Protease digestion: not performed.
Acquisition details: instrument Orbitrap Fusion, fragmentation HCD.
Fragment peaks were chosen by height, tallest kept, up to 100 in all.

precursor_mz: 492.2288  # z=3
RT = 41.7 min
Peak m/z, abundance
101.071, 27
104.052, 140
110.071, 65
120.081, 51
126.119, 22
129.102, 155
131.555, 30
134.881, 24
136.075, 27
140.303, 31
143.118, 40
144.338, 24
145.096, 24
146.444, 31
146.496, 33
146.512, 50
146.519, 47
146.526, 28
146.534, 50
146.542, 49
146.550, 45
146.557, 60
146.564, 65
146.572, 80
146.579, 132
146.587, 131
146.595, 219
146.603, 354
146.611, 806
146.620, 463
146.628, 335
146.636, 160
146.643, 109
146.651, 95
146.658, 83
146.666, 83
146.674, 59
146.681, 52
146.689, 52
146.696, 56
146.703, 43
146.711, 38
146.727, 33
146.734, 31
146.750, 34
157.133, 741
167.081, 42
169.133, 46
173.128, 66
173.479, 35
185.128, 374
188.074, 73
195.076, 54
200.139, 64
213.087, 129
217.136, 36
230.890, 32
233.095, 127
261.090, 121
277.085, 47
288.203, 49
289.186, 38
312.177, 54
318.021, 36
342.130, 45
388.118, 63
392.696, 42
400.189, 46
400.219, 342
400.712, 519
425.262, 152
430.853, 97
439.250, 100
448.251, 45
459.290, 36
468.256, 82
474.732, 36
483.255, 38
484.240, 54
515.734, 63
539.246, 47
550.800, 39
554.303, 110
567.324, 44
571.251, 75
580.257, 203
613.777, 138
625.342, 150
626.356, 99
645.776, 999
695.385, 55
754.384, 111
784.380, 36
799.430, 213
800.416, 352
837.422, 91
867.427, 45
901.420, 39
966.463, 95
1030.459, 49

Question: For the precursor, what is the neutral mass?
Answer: Neutral mass = 3 × (m/z − 1.00728) = 1473.665 Da.

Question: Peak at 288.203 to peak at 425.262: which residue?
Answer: The gap is 137.059, which matches histidine (H), residue mass 137.059.

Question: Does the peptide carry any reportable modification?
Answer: Yes, modified as follows: oxidation on M6.

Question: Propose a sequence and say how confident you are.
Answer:
1) ALMEEM(ox)EAEHRL [secure]

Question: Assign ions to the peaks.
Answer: {"645.776": "y10++", "157.133": "a2", "185.128": "b2", "580.257": "y9++", "425.262": "y3", "625.342": "y5", "104.052": "Imm-M", "613.777": "y10-CH4SO++", "754.384": "y6", "554.303": "y4", "430.853": "y10+++", "966.463": "y8-CH4SO", "837.422": "y7-CH4SO", "571.251": "y9-H2O++", "110.071": "Imm-H", "515.734": "y8++", "288.203": "y2", "1030.459": "y8", "901.420": "y7"}